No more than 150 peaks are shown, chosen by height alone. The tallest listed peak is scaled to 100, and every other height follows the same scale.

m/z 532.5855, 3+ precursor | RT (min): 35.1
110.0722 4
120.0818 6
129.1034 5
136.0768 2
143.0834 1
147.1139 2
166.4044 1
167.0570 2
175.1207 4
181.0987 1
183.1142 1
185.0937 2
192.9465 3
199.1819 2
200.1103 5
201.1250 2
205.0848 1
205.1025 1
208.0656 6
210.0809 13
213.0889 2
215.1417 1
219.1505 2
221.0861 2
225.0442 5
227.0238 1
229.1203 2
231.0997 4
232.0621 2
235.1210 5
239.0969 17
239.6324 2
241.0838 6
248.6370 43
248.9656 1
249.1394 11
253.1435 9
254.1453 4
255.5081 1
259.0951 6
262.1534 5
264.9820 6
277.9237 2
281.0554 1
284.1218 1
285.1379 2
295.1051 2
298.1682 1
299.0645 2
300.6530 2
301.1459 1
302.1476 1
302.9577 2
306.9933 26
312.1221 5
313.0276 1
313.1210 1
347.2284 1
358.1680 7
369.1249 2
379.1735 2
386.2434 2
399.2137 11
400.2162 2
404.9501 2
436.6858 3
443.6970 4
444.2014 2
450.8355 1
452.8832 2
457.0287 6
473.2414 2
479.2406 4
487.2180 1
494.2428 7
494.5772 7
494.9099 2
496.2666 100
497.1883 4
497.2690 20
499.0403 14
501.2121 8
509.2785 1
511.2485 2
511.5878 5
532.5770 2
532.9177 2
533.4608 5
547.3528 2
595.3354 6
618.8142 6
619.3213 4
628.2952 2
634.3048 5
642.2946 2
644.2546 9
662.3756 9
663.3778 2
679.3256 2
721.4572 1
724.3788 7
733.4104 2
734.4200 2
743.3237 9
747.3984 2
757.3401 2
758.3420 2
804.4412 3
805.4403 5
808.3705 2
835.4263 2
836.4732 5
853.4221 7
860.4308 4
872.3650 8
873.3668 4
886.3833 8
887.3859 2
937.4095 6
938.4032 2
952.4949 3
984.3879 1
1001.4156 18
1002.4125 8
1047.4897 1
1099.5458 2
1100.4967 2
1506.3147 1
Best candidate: DPM[Oxidation]HFVEEVPHSR
Probability correct: 99%
Also possible: none
Formula: C69H102N20O22S; Calculated monoisotopic mass: 1594.7198 Da; Mass error: +9.3 ppm; From protein: Ribitol-5-phosphate transferase FKTN (FKTN, O75072); Measured neutral mass: 1594.735 Da; Order not fixed by the main ion series: none
Identified fragments: 110.07 immonium H, 120.08 immonium F, 175.12 y1+, 185.09 a2+, 200.11 y3++, 201.13 internal VE-CO, 213.09 b2+, 229.12 internal VE, 231.10 internal EE-CO, 235.12 internal PH, 239.63 y4-H2O++, 241.08 internal EE-H2O, 248.64 y4++, 249.14 y4++ iso1, 259.10 internal EE, 262.15 y2+, 285.14 internal HF, 298.17 y5++, 399.21 y3+, 400.22 y3+ iso1, 436.69 b7++, 479.24 y4-NH3+, 494.24 y12+++, 494.58 y12+++ iso1, 494.91 y12+++ iso2, 496.27 y4+, 497.19 b4+, 497.27 y4+ iso1, 501.21 b8++, 511.25 p-CH4SO+++, 595.34 y5+, 618.81 y10++, 619.32 y10++ iso1, 628.30 internal PM[Oxidation]HFV, 644.25 b5+, 679.33 b6-CH4SO+, 724.38 y6+, 743.32 b6+, 757.34 internal PM[Oxidation]HFVE, 758.34 internal PM[Oxidation]HFVE iso1, 808.37 b7-CH4SO+, 853.42 y7+, 872.37 b7+, 873.37 b7+ iso1, 937.41 b8-CH4SO+, 952.49 y8+, 1001.42 b8+, 1002.41 b8+ iso1

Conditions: In terms of species, the sample is from Homo sapiens. Digestion enzyme: trypsin. Fragmentation technique: HCD.